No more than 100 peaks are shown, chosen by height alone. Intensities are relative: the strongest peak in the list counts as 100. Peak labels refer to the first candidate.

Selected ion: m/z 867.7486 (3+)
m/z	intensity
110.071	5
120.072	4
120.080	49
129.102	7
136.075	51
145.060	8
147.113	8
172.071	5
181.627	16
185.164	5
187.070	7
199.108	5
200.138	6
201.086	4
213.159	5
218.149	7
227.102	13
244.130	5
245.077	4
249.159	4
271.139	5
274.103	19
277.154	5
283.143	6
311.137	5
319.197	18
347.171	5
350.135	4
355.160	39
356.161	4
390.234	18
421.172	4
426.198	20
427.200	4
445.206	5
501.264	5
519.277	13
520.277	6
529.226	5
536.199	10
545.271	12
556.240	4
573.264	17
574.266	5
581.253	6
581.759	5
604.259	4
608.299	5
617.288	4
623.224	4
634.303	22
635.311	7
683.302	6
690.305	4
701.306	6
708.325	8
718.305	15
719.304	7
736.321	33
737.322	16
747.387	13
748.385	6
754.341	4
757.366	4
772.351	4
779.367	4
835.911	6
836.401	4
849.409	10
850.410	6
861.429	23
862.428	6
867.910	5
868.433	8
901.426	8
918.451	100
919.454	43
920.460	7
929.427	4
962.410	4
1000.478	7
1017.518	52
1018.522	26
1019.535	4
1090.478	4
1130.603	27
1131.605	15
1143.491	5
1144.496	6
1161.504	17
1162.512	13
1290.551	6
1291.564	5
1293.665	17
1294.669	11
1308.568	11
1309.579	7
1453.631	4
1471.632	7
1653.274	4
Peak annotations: 120.080 imm. F, 129.102 y1-18, 136.075 imm. Y, 145.060 b2, 147.113 y1, 172.071 int(GN), 185.164 int(LV-28), 187.070 int(GE), 199.108 int(PE-28), 200.138 y2-18, 201.086 int(EA), 213.159 int(LV), 218.149 y2, 227.102 int(PE), 244.130 int(ATA), 245.077 int(DE), 249.159 int(YL-28), 271.139 int(VGN), 274.103 b3, 277.154 int(YL), 283.143 int(FY-28), 311.137 int(FY), 319.197 y3, 347.171 int(QAF), 350.135 int(FDS), 355.160 int(PEQ), 356.161 int(PEQ) 13C, 390.234 y4, 421.172 b4, 426.198 int(PEQA), 427.200 int(PEQA) 13C, 501.264 y5-18, 519.277 y5, 520.277 y5 13C, 536.199 b5, 573.264 int(PEQAF), 574.266 int(PEQAF) 13C, 623.224 b6, 634.303 y6, 635.311 y6 13C, 718.305 b7-18, 719.304 b7-18 13C, 736.321 b7, 737.322 b7 13C, 747.387 y7, 748.385 y7 13C, 861.429 y8, 862.428 y8 13C, 901.426 y9-17, 918.451 y9, 919.454 y9 13C, 920.460 y9 13C2, 962.410 b9, 1017.518 y10, 1018.522 y10 13C, 1130.603 y11, 1131.605 y11 13C, 1143.491 b11-18, 1144.496 b11-18 13C, 1161.504 b11, 1162.512 b11 13C, 1290.551 b12-18, 1291.564 b12-18 13C, 1293.665 y12, 1294.669 y12 13C, 1308.568 b12, 1309.579 b12 13C, 1453.631 b13-18, 1471.632 b13
Plausible peptides: {"SGEFDSLPEQAFYLVGNIDEATAK": 0.99}
PTMs: none | Theoretical neutral mass: 2600.2282 Da | Intensity explained: 84% | Measured neutral mass: 2600.224 Da | Termini: one end was not made by the enzyme | Order not fixed by the main ion series: S1-G2, P8-E9, Q10-A11

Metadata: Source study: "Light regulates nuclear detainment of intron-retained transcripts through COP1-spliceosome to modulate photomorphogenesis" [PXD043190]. Biological source: Arabidopsis thaliana. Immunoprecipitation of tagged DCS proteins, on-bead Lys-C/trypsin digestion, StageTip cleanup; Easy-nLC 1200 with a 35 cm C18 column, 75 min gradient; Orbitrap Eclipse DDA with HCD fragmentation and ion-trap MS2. Sample conditions: genotype: DCS3 overexpression (HA tag); treatment: immunoprecipitation bait DCS3 (HA tag). The digestion used trypsin. These are HCD spectra.